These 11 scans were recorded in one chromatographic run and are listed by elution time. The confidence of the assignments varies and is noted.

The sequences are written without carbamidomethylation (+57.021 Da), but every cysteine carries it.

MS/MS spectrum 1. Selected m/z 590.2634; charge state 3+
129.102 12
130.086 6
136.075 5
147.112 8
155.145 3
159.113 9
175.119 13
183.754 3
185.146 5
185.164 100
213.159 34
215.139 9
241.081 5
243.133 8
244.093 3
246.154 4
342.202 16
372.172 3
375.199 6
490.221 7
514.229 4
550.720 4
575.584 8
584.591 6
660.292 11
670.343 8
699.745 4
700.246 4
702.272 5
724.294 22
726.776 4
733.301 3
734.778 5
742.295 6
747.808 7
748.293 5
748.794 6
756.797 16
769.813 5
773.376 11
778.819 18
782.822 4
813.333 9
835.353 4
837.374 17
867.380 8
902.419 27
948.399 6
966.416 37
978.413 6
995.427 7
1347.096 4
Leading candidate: VITTNICGSDQHMVR + a calcium ion in place of two protons (+37.947 Da) (site open), 40%
Precursor neutral mass: 1767.768 Da
Peak assignments: y(1) (175.119); a(2) (185.164); b(2) (213.159); parent-NH3^3 (584.591); y(5) (670.343); b(13)^2 (748.293); b(13)^2 13C (748.794); y(13)-H2O^2 (769.813); y(13)^2 (778.819); y(14)^2 (835.353)

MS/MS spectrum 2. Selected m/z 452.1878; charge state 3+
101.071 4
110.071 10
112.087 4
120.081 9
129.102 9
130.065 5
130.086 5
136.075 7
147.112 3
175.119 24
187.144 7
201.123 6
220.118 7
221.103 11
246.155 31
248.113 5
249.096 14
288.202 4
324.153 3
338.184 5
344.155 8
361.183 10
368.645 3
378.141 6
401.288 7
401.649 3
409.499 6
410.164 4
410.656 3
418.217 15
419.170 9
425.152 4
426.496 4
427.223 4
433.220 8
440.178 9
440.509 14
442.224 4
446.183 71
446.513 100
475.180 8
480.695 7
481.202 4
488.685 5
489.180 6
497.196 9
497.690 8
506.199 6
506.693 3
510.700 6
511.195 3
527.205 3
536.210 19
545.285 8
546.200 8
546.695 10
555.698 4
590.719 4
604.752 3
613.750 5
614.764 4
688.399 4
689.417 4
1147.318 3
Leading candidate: QHEVWFEDAR, carrying a calcium ion in place of two protons (+37.947 Da) at an undetermined site, 90%
Precursor neutral mass: 1353.542 Da
Peak assignments: a(1) (101.071); immonium H (110.071); immonium R-NH3 (112.087); immonium F (120.081); y(1) (175.119); y(2) (246.155); b(2)-H2O (248.113); b(2)-NH3 (249.096); y(3)-NH3 (344.155); y(3) (361.183); b(3)-NH3 (378.141); y(9)^3 (409.499); VWF internal (433.220); parent-H2O^3 (446.183); parent-NH3^3 (446.513); y(7)^2 (480.695); b(7)-H2O^2 (488.685); b(7)-NH3^2 (489.180); b(7)^2 (497.690); y(8)-H2O^2 (536.210); b(8)-H2O^2 (546.200); b(8)-NH3^2 (546.695); b(9)^2 (590.719); y(9)^2 (613.750)

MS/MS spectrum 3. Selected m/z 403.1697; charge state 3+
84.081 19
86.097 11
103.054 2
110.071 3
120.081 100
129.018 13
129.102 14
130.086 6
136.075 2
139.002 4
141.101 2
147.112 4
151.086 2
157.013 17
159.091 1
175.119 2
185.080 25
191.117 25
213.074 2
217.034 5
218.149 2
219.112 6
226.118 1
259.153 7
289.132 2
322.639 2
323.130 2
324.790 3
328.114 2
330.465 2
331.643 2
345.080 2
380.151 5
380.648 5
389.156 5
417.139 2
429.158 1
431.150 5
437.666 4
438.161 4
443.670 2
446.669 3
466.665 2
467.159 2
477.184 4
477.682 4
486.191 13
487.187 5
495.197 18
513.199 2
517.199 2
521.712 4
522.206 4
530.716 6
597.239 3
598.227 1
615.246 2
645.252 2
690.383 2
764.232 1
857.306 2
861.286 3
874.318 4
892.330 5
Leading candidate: FAPDDNYSIK plus a calcium ion in place of two protons (+37.947 Da), site not determined, 90%
Precursor neutral mass: 1206.487 Da
Peak assignments: immonium K-NH3 (84.081); immonium L/I (86.097); immonium F (120.081); y(1)-H2O (129.102); y(1)-NH3 (130.086); immonium Y (136.075); y(1) (147.112); a(2) (191.117); b(2) (219.112); y(8)^3 (330.465); y(6)-H2O^2 (380.151); y(6)-NH3^2 (380.648); y(6)^2 (389.156); y(7)-H2O^2 (437.666); y(7)-NH3^2 (438.161); y(7)^2 (446.669); y(8)-H2O^2 (486.191); y(8)^2 (495.197); y(9)-H2O^2 (521.712); y(9)-NH3^2 (522.206); y(9)^2 (530.716); y(7)-H2O (874.318); y(7) (892.330)

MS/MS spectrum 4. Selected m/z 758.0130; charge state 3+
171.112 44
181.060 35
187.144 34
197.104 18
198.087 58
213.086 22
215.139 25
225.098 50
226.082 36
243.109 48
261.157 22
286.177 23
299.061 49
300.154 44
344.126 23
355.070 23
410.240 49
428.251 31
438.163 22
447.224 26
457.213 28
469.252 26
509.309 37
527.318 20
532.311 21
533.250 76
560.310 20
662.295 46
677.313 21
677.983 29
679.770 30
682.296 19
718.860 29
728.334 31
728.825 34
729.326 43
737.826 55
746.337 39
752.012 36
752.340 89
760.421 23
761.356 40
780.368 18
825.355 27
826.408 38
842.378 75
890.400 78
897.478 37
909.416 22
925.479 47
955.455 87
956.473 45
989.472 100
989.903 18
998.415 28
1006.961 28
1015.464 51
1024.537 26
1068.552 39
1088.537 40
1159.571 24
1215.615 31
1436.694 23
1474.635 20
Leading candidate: QNPDMLVPPETDHGTVENLK with a calcium ion in place of two protons (+37.947 Da) (unlocalised), 40%
Precursor neutral mass: 2271.017 Da
Peak assignments: b(2)-H2O (225.098); b(2)-NH3 (226.082); b(2) (243.109); PDM internal (344.126); b(4)-NH3 (438.163); PDML internal (457.213); y(18)^3 (677.313); y(13)-H2O^2 (728.825); y(13)-H2O^2 13C (729.326); y(13)^2 (737.826); parent-H2O^3 (752.012); parent-NH3^3 (752.340); y(7) (760.421); b(7)-H2O (780.368); y(8) (897.478); y(16)^2 (909.416); b(18)-NH3^2 (998.415); y(18)^2 (1015.464); y(13) (1474.635)

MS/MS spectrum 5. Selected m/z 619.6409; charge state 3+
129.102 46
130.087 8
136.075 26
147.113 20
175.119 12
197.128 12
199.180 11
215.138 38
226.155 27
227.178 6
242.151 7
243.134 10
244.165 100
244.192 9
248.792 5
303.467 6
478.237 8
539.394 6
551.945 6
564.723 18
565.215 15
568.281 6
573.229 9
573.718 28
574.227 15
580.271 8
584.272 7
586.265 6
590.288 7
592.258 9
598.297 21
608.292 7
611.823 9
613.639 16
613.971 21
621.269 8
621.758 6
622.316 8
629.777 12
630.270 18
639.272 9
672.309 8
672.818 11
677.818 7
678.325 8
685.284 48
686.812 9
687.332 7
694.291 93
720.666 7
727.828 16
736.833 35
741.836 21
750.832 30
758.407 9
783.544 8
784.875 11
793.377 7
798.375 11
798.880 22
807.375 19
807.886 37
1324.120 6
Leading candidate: ELLEEHNAGDIQIIPK plus a calcium ion in place of two protons (+37.947 Da), site not determined, 90%
Precursor neutral mass: 1855.901 Da
Peak assignments: y(1)-H2O (129.102); y(1)-NH3 (130.087); y(1) (147.113); a(2) (215.138); y(2)-H2O (226.155); IQ internal (242.151); b(2) (243.134); y(2) (244.165); b(10)-H2O^2 (564.723); b(10)-NH3^2 (565.215); b(10)^2 (573.718); parent-H2O^3 (613.639); parent-NH3^3 (613.971); b(11)-H2O^2 (621.269); b(11)-NH3^2 (621.758); y(11)^2 (622.316); b(11)^2 (630.270); y(12)-H2O^2 (677.818); y(12)-NH3^2 (678.325); b(12)-H2O^2 (685.284); b(12)^2 (694.291); b(13)-H2O^2 (741.836); b(13)^2 (750.832); b(14)-H2O^2 (798.375); y(14)-H2O^2 (798.880); b(14)^2 (807.375); y(14)^2 (807.886)

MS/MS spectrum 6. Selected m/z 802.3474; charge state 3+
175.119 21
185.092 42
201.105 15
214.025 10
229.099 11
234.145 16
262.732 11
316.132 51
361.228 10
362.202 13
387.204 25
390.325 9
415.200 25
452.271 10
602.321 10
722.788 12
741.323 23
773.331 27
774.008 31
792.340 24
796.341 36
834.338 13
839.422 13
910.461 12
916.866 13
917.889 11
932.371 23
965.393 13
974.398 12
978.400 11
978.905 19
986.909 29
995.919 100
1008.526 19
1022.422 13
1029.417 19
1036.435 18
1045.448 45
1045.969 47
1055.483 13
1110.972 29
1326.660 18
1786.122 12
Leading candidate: SPMVGTFYSSSSPEAGAYVSAGSK and a calcium ion in place of two protons (+37.947 Da), position not fixed by the fragments, 40%
Precursor neutral mass: 2404.020 Da
Peak assignments: b(2) (185.092); PM-CO internal (201.105); PM internal (229.099); y(2) (234.145); b(3) (316.132); y(4) (362.202); a(4) (387.204); b(4) (415.200); y(23)^3 (773.331); parent-H2O^3 (796.341); y(17)-H2O^2 (834.338); y(9) (839.422); y(10) (910.461); y(20)-H2O^2 (986.909); y(20)^2 (995.919); y(21)^2 (1045.448); y(22)^2 (1110.972)

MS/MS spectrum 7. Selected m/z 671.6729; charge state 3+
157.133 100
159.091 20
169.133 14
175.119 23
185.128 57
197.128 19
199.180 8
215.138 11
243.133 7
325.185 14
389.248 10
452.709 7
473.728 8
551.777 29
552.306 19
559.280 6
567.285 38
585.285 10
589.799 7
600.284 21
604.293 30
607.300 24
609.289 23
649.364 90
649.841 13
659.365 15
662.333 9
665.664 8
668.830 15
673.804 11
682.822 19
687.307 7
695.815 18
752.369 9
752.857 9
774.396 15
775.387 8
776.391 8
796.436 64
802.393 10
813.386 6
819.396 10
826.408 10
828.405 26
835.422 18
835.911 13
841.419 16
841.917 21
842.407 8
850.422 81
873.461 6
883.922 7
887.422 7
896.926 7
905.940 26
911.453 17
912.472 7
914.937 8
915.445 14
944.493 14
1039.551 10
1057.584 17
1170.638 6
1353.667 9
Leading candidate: ALEPVIPSEKDFPYTIR with a calcium ion in place of two protons (+37.947 Da); the site is not settled, 90%
Precursor neutral mass: 2011.997 Da
Peak assignments: a(2) (157.133); PV-CO internal (169.133); y(1) (175.119); b(2) (185.128); PV internal (197.128); TI internal (215.138); LE internal (243.133); y(5)^2 (325.185); y(3) (389.248); b(10)^2 (551.777); y(4) (552.306); y(14)^3 (567.285); b(11)-H2O^2 (600.284); b(11)^2 (609.289); y(5) (649.364); parent-H2O^3 (665.664); b(12)^2 (682.822); y(11)-NH3^2 (687.307); y(11)^2 (695.815); y(12)^2 (752.369); y(6) (796.436); y(14)-H2O^2 (841.419); y(14)-NH3^2 (841.917); y(14)^2 (850.422); y(15)-H2O^2 (905.940); y(7) (911.453); y(15)^2 (914.937); y(15)^2 13C (915.445); y(8) (1039.551)

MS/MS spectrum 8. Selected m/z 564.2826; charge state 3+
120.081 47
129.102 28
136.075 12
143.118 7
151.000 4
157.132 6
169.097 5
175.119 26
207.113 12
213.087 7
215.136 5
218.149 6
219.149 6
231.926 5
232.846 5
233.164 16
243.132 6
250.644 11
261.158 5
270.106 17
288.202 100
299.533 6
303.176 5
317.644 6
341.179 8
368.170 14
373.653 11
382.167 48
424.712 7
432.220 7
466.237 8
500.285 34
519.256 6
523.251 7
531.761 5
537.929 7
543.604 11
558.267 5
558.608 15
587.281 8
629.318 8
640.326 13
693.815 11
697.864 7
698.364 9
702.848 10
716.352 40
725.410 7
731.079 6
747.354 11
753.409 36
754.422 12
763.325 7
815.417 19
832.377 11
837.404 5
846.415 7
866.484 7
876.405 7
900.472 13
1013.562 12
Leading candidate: QGTPLVEIVSEPDIR + a calcium ion in place of two protons (+37.947 Da) (site open), 90%
Precursor neutral mass: 1689.826 Da
Peak assignments: y(1) (175.119); y(4)^2 (250.644); b(3)-NH3 (270.106); y(2) (288.202); y(4) (500.285); parent-H2O^3 (558.267); parent-NH3^3 (558.608); y(5) (629.318); y(12)^2 (702.848); y(6) (716.352); b(7) (763.325); y(7) (815.417); b(8) (876.405)

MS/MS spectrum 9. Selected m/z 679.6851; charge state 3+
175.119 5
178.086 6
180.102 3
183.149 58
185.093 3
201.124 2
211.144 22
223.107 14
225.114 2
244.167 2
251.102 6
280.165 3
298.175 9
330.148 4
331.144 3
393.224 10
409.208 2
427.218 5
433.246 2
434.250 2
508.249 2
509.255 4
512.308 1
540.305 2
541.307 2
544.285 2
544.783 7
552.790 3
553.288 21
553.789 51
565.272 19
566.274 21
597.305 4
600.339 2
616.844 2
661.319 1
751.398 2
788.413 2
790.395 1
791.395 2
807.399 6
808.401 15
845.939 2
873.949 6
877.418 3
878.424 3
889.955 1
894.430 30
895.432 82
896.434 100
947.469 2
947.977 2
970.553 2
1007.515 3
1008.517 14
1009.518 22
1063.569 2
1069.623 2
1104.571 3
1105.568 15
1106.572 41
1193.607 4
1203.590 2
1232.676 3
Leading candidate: AAFGNDEVYVEKLIENPK with an M+1 precursor, 80%
Precursor neutral mass: 2036.033 Da (M+1 peak)
Peak assignments: y(2) (244.167); y(5) (600.339); y(10)^2 (616.844); y(13)^2 (788.413); y(15)^2 (873.949); y(16)^2 (947.469); y(16)^2 13C (947.977); y(8) (970.553); y(9) (1069.623); y(10) (1232.676)

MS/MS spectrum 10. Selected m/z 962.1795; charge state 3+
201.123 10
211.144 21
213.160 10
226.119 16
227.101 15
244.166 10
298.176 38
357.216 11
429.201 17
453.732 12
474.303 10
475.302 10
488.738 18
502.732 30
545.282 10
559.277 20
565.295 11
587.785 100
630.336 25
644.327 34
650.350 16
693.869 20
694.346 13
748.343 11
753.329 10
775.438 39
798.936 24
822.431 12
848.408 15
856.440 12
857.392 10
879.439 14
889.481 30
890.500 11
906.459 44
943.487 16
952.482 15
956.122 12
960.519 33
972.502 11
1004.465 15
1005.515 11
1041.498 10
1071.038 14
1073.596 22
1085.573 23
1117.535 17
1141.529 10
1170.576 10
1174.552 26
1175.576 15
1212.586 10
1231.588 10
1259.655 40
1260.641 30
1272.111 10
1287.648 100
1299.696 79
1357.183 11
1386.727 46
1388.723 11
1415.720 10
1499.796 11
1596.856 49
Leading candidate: SDTRPHYFIGIPISPEIANPIFEAAK with an M+1 precursor, 90%
Mods: none
Precursor neutral mass: 2883.517 Da (M+1 peak)
Peak assignments: y(2)-NH3 (201.123); IP internal (211.144); PE internal (227.101); PIS internal (298.176); b(7)^2 (429.201); b(8)^2 (502.732); b(9)^2 (559.277); y(5) (565.295); b(10)^2 (587.785); b(11)^2 (644.327); y(12)^2 (650.350); y(13)^2 (693.869); y(7) (775.438); y(15)^2 (798.936); b(7) (857.392); y(8) (889.481); y(9)-NH3 (943.487); y(9) (960.519); b(8) (1004.465); y(10) (1073.596); b(9) (1117.535); b(10) (1174.552); a(11) (1259.655); b(11) (1287.648); y(12) (1299.696); y(13) (1386.727); y(14) (1499.796); y(15) (1596.856)

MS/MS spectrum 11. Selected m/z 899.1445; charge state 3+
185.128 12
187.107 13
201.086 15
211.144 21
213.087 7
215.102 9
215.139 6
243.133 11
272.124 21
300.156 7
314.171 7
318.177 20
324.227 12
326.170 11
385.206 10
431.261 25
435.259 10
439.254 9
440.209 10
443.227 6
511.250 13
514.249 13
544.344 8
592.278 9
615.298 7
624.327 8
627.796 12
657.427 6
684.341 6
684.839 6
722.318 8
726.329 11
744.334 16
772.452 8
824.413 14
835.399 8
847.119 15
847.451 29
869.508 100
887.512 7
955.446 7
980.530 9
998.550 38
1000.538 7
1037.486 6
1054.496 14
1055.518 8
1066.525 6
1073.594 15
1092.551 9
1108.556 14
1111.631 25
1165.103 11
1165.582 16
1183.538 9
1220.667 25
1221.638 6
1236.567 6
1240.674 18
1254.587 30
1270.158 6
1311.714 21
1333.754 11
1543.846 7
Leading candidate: GVPIISELTGLGDEVTFTEIKDLAR with a sodium ion in place of a proton (+21.982 Da); the site is not settled, 40%
Precursor neutral mass: 2694.412 Da
Peak assignments: y(18)^2 (1000.538); y(20)^2 (1108.556); y(21)^2 (1165.103); y(22)^2 (1221.638); y(23)^2 (1270.158)

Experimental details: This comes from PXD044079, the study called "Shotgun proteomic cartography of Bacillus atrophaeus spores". Taxonomy: Bacillus atrophaeus ATCC 9372. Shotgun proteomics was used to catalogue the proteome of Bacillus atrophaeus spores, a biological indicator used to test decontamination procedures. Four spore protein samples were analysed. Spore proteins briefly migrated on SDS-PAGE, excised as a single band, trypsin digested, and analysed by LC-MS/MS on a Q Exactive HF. Sample conditions: strain: ATCC 9372; material: spores; extract: SDS-PAGE single band, trypsin digest. Digestion protease: trypsin. The mass spectrometer used for acquisition was Q Exactive HF.